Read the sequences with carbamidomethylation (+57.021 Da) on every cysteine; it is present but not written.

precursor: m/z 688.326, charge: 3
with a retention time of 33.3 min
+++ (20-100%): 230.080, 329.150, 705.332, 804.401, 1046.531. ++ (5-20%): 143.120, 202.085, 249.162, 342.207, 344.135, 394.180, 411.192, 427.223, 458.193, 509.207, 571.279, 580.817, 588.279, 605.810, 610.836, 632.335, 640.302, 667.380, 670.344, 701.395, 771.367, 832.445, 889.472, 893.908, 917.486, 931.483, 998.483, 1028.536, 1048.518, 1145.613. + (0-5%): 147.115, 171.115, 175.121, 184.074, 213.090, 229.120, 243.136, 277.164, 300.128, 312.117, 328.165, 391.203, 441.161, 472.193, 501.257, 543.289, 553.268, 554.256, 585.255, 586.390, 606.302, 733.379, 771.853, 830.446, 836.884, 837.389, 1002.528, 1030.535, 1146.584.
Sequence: YLNMSEDPSHPSMALNTR
Confidence in the match: probable
PTMs: none; Molecular formula: C86H135N25O30S2; Monoisotopic mass: 2061.9248 Da; Backbone bonds with an ion: 7 of 17; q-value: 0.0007; Order not shown by the fragments: Y1-L2, S5-D7, P8-H10, P11-L15, N16-T17
Marked peaks:
m/z 175.121: y1
m/z 249.162: a2
m/z 391.203: b3
m/z 605.810: y11^2
m/z 771.367: y14^2
m/z 836.884: y15^2
m/z 837.389: b15^2
m/z 889.472: y8
m/z 893.908: y16^2

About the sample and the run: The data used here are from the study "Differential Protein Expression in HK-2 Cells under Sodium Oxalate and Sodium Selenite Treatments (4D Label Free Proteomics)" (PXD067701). Source organism: Homo sapiens. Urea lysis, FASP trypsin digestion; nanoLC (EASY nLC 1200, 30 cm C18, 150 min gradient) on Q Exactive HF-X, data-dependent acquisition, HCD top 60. Sample conditions: strain: HK-2; material: cells. The protease used was trypsin. Precursor fragmentation: HCD.